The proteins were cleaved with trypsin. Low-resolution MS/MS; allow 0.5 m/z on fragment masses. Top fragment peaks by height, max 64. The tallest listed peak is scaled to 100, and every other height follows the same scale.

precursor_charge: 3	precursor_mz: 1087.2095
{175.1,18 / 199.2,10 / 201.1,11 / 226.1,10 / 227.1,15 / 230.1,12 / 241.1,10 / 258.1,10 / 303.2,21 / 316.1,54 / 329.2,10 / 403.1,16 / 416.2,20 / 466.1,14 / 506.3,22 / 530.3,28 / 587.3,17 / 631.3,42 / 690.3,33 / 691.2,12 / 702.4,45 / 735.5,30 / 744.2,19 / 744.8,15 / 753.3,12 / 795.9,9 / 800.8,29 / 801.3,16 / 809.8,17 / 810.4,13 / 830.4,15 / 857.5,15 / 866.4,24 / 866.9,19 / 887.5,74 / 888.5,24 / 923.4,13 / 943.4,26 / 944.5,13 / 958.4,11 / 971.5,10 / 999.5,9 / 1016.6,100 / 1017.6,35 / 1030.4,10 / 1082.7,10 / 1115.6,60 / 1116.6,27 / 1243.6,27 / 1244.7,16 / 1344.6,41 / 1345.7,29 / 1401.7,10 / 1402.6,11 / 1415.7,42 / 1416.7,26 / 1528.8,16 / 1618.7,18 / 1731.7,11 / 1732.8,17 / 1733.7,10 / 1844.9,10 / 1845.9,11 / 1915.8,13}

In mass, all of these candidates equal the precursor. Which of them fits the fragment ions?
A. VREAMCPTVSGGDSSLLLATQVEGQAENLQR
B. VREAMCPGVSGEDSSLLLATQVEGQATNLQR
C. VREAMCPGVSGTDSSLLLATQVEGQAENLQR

B.

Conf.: high
Peak assignments:
* 1016.6 = y9
* 887.5 = y8
* 1115.6 = y10
* 316.1 = y5 2+
* 702.4 = y6
* 631.3 = y5
* 1415.7 = y13
* 1344.6 = y12
* 1017.6 = y9 13C
* 690.3 = b6
* 1345.7 = y12 13C
* 530.3 = y4
* 1116.6 = y10 13C
* 1243.6 = y11
* 943.4 = b9
* 1416.7 = y13 13C
* 866.4 = b17 2+
* 888.5 = y8 13C
* 303.2 = y2
* 416.2 = y3
* 175.1 = y1
* 1618.7 = b16
* 809.8 = b16 2+
* 587.3 = b5
* 801.3 = b16-NH3 2+ or b16-H2O 2+
* 1528.8 = y14
* 1244.7 = y11 13C
* 744.8 = b15-NH3 2+ or b15-H2O 2+
* 830.4 = y7
* 857.5 = b17-H2O 2+
* 1915.8 = b19
* 923.4 = b18 2+
* 944.5 = b9 13C
* 753.3 = b15 2+
* 691.2 = b6 13C
* 1731.7 = b17
* 958.4 = b19 2+
* 1845.9 = b18 13C
* 1402.6 = y27 2+
* 1030.4 = b10
* 1844.9 = b18
* 999.5 = y9-NH3